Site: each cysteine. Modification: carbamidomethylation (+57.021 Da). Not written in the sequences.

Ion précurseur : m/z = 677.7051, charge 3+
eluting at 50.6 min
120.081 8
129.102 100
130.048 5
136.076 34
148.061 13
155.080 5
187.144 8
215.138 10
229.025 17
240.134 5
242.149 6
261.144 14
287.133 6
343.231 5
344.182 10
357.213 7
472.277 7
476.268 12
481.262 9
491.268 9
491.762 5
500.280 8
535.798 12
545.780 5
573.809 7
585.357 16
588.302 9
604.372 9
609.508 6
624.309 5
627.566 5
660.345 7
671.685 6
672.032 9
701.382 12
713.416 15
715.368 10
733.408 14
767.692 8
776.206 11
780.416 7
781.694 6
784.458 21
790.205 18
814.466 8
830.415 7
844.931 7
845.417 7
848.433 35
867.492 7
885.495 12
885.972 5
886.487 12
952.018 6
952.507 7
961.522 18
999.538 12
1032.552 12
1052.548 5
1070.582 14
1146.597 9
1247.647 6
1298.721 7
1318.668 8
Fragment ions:
- y1-H2O, 130.05
- y1, 148.06
- int TI-CO, 187.14
- int TI, 215.14
- int IQ, 242.15
- y2, 261.14
- int ATN, 287.13
- b3, 343.23
- int TIE, 344.18
- b6 2+, 357.21
- b4, 472.28
- y4, 476.27
- y8 2+, 481.26
- b9-H2O 2+, 491.27
- b9-NH3 2+, 491.76
- b9 2+, 500.28
- b10 2+, 535.80
- y10 2+, 573.81
- b5, 585.36
- y5, 604.37
- parent-NH3 3+, 672.03
- b6, 713.42
- y13-NH3 2+, 715.37
- y6, 733.41
- y14 2+, 780.42
- b7, 784.46
- y7-H2O, 830.42
- y15 2+, 844.93
- y7, 848.43
- b8-H2O, 867.49
- b8, 885.50
- b16 2+, 885.97
- y17 2+, 952.02
- y8, 961.52
- b9, 999.54
- y9, 1032.55
- b10, 1070.58
- y10, 1146.60
- y11, 1247.65
- b12, 1298.72
- y12, 1318.67
Assignment: KTIEIQATNALDEKSKLE [secure]
Precursor mass error: +1.9 ppm; Organism: Homo sapiens; Neutral mass: 2030.093 Da; Residues whose order the peaks leave open: T2-I3, S15-K16

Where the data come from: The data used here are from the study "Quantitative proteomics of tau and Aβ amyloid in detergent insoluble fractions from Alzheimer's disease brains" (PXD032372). Sample source (organism): Homo sapiens. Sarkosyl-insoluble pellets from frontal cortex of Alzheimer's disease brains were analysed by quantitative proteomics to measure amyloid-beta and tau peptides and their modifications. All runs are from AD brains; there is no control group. Sample details: material: frontal cortex; clinical group: Alzheimer's disease. Proteolysis: Lys-N. MS2 spectra: HCD, acquired on Orbitrap Eclipse.